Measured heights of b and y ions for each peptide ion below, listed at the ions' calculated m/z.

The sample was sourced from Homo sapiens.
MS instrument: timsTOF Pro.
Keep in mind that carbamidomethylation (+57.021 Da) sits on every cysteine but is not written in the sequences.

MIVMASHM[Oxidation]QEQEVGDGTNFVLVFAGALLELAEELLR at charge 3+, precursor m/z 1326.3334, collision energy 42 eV
288.203 43 y2
401.287 25 y3
475.241 43 b4
530.330 38 y4
546.278 26 b5
651.786 29 b11^2
659.372 56 y5
663.885 42 y12^2
699.404 39 y13^2
716.307 39 b12^2
730.409 100 y6
765.841 49 b13^2
772.938 49 y14^2
822.472 27 y15^2
843.493 60 y7
879.014 40 y16^2
880.376 58 b16^2
917.404 40 b8
928.548 34 y17^2
930.900 37 b17^2
972.536 90 y8
987.921 46 b18^2
1002.082 36 y18^2
1045.463 21 b9
1059.104 3 y19^2
1061.456 33 b19^2
1085.620 14 y9
1109.628 8 y20^2
1110.990 74 b20^2
1138.138 36 y21^2
1167.532 45 b21^2
1174.505 27 b10
1198.704 17 y10
1217.066 77 b22^2
1224.163 46 y23^2
1269.741 12 y11
1290.600 26 b23^2
1302.564 21 b11
1326.119 26 b24^2
1326.763 29 y12
1354.630 33 b25^2
1390.148 40 b26^2
1397.800 22 y13
1446.690 22 b27^2
1466.769 39 y27^2
1503.232 19 b28^2
1544.868 26 y14
1567.753 21 b29^2
1643.937 4 y15

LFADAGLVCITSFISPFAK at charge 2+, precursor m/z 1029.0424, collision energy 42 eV
261.160 98 b2
332.197 61 b3
447.224 50 b4
462.271 54 y4
518.261 58 b5
549.303 80 y5
575.282 41 b6
662.387 34 y6
688.366 34 b7
787.435 29 b8
809.456 12 y7
896.488 100 y8
997.535 35 y9
1110.619 30 y10
1270.650 24 y11
1369.718 5 y12
1595.814 34 b15

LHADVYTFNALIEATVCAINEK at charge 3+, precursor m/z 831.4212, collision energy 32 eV
276.155 22 y2
503.282 100 y4
566.775 57 b10^2
574.320 52 y5
624.319 86 y11^2
734.350 49 y6
744.380 68 b13^2
779.899 59 b14^2
800.394 76 b7
833.419 44 y7
934.466 19 y8
1005.503 65 y9
1132.542 9 b10
1134.546 15 y10

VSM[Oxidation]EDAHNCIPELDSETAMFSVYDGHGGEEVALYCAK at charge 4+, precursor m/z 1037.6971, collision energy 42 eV
463.186 46 b4
530.695 87 b9^2
578.213 57 b5
587.237 66 b10^2
654.328 90 y5
700.284 59 b12^2
756.827 56 b13^2
786.309 26 b7
814.340 43 b14^2
857.856 18 b15^2
927.920 58 y17^2
972.901 100 b17^2
1001.454 62 y18^2
1060.382 41 b9
1066.974 59 y19^2
1102.493 93 y20^2
1147.474 56 b20^2
1153.017 62 y21^2
1173.466 88 b10
1318.568 70 y24^2
1488.157 43 y27^2

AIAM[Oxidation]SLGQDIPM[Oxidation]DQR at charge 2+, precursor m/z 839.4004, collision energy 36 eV
303.178 86 y2
418.204 40 y3
603.317 26 b6
660.339 100 b7
662.293 5 y5
775.377 48 y6
890.404 21 y7
903.424 19 b9
1016.508 57 b10
1075.484 39 y9